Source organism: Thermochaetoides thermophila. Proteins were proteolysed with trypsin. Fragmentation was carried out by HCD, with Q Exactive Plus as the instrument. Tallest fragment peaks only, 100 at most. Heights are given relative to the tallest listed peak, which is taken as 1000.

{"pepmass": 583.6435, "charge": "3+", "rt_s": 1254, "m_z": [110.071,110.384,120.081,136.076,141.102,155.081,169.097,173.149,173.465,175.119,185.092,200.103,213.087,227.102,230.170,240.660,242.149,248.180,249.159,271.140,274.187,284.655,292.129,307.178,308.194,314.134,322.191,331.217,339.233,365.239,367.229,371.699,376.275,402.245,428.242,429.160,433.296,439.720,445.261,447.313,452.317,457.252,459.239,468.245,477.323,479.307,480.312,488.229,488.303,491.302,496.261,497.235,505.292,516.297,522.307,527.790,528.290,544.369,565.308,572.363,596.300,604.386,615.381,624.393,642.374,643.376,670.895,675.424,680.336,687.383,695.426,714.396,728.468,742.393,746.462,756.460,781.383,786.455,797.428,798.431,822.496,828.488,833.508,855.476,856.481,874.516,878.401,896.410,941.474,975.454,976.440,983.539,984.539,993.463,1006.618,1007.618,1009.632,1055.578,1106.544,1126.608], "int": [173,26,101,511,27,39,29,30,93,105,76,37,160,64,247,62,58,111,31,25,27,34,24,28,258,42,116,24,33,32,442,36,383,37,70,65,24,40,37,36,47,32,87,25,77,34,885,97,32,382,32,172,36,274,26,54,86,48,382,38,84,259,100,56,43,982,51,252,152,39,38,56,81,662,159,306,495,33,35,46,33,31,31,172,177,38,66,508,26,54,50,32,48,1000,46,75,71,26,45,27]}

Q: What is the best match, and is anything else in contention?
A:
* (tmt)-HLYLPDTDYQVR, confident

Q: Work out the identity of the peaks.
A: 110.071 -> H immonium, 136.076 -> Y immonium, 175.119 -> y1, 185.092 -> int. PD-CO, 213.087 -> int. PD, 230.170 -> intact tag, 240.660 -> b2²⁺, 274.187 -> y2, 292.129 -> int. YQ, 314.134 -> int. PDT, 322.191 -> b3²⁺, 339.233 -> a1, 367.229 -> b1, 402.245 -> y3, 429.160 -> int. PDTD, 452.317 -> a2, 480.312 -> b2, 488.229 -> y8-H2O²⁺, 497.235 -> y8²⁺, 565.308 -> y4, 615.381 -> a3, 643.376 -> b3, 680.336 -> y5, 728.468 -> a4, 756.460 -> b4, 781.383 -> y6, 878.401 -> y7-H2O, 896.410 -> y7, 975.454 -> y8-H2O, 976.440 -> y8-NH3, 993.463 -> y8, 1106.544 -> y9

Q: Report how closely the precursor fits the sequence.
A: The deviation from the calculated m/z of 583.6438 is -0.5 ppm.

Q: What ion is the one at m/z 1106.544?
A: Identity of m/z 1106.544: y9 - the last 9 residues (LPDTDYQVR), charge 1+.